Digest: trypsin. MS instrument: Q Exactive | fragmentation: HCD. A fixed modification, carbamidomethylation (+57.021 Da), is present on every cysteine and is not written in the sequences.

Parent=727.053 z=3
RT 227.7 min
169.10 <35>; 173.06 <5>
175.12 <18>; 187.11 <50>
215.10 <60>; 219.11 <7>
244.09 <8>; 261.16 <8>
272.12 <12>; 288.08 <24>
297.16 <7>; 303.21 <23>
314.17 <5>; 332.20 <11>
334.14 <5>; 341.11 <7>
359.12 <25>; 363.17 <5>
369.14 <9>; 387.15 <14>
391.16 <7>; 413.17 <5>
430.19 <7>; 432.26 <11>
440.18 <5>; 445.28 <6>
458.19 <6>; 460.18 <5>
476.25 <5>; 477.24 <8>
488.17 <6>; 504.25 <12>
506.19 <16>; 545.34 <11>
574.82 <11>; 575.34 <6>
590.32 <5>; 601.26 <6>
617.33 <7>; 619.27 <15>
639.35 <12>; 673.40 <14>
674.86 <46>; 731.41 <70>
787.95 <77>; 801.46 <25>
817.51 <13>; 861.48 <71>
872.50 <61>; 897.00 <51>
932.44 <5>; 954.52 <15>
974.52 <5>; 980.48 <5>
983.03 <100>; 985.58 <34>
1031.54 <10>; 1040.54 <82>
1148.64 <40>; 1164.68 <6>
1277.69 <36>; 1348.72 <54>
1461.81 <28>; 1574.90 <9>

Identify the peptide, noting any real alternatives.
* VDGDAFLLAEYIAQQLEKR (confidence 99%)

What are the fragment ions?
173.06 int. DG, 175.12 y1, 187.11 a2, 215.10 b2, 219.11 int. AF, 244.09 int. GDA, 261.16 int. FL, 272.12 b3, 288.08 int. DGD, 303.21 y2, 314.17 int. LAE, 332.20 int. AFL, 334.14 int. DAF, 359.12 int. DGDA, 369.14 b4-H2O, 387.15 b4, 391.16 int. GDAF, 430.19 a5, 432.26 y3, 440.18 b5-H2O, 445.28 int. AFLL, 458.19 b5, 476.25 int. YIAQ, 477.24 int. LAEY, 545.34 y4, 574.82 y9++, 639.35 y10++, 673.40 y5, 674.86 y11++, 731.41 y12++, 787.95 y13++, 801.46 y6, 861.48 y14++, 872.50 y7, 897.00 y15++, 954.52 y16++, 974.52 y17-NH3++, 983.03 y17++, 985.58 y8, 1031.54 y18-H2O++, 1040.54 y18++, 1148.64 y9, 1277.69 y10, 1348.72 y11, 1461.81 y12, 1574.90 y13